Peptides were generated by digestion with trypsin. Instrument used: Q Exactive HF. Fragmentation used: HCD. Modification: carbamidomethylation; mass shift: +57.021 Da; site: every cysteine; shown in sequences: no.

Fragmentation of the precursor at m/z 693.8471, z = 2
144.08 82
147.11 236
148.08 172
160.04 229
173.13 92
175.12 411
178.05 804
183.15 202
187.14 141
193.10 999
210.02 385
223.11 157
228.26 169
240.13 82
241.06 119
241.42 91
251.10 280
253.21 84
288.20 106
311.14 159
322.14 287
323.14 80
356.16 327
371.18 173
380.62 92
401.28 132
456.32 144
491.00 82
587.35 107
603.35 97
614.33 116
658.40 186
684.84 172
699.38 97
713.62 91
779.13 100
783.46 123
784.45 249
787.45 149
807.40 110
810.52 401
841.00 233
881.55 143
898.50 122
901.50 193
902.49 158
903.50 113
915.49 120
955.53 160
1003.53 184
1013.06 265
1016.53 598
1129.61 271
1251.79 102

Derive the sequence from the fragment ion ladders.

From precursor m/z 693.8471 and charge 2+, the neutral mass comes to 1385.680 Da.

y-ion series, C-terminus onward, starting at 19.018 (water plus a proton):
y1 175.12: +156.10 = R
y2 288.20: +113.08 = L/I
y3 401.28: +113.08 = L/I
y5 658.40: +257.12 = perhaps A + W, or E + K, or E + Q (order unknown)
y6 787.45: +129.05 = E
y7 901.50: +114.05 = N
y8 1016.53: +115.03 = D
y9 1129.61: +113.08 = L/I
From the last y ion up to MH+: 257.08 = perhaps C(+57.02) + P (order unknown)

From these steps alone: <gap 257.08>LDNE<gap 257.12>LLR. Read L as L or I.

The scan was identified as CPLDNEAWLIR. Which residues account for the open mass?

257.08 = C(+57.02)P (calculated 257.083)
257.12 = AW (calculated 257.116)
Total: 1385.676 Da calculated, 1385.680 Da from the precursor.

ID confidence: 99%
Fragment annotation: y8 at 1016.53, y1 at 175.12, y9 at 1129.61, y7 at 901.50, y5 at 658.40, b3 at 371.18, prec-H2O++ at 684.84, y6 at 787.45, y3 at 401.28, y2 at 288.20